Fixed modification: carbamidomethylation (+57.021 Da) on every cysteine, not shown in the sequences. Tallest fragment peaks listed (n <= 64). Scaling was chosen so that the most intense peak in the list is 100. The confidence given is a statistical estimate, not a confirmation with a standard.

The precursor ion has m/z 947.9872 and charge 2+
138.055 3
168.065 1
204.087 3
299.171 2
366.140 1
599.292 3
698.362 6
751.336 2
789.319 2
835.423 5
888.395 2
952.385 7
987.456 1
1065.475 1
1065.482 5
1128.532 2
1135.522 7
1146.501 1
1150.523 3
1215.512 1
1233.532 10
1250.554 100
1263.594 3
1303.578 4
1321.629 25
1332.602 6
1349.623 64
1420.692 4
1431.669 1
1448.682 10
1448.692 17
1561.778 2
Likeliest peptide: NALYHVHNGEDVVLLTT
How sure: 0.99
Alternative assignments: -
Mods: none
Molecular formula: C84H131N23O27
Mass error: +0.7 ppm
Backbone bonds with an ion: 9 of 16
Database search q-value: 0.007
Protein's organism: Homo sapiens
Neutral mass: 1893.960 Da
Matched peaks: 1250.554 is b11, 1349.623 is b12, 1321.629 is a12, 1448.692 is b13, 1233.532 is b11-NH3, 1135.522 is b10, 1332.602 is b12-NH3, 698.362 is b6, 835.423 is b7, 1420.692 is a13, 599.292 is b5, 299.171 is b3, 1561.778 is b14, 1431.669 is b13-NH3

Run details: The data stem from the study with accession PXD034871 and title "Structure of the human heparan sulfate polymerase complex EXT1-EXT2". Sample source (organism): Homo sapiens. Conditions of this sample: strain: FreeStyle 293-F; material: purified recombinant protein complex (EXT1-EXT2); genotype: co-expression of N-terminally truncated EXT1 and EXT2 (His-tagged, secreted); extract: in-gel trypsin digest. The sample was digested using trypsin. For these measurements the instrument was Q Exactive.